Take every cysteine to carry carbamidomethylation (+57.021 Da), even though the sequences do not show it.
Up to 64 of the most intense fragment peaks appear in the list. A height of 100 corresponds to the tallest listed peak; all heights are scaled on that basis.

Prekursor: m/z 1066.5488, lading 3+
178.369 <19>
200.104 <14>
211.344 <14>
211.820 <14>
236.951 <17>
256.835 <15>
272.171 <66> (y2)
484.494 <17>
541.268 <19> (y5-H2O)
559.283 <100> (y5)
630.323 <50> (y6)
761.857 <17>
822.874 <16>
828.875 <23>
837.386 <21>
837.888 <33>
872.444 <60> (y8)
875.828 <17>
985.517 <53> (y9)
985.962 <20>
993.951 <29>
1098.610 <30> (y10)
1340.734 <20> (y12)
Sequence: TLTESLNNGNEATAQEALELLIELAGTEPR
Match probability: 60%
Could also be: none

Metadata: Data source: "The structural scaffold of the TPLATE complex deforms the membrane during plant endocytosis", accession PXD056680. The material is from Arabidopsis thaliana. Enzyme: trypsin.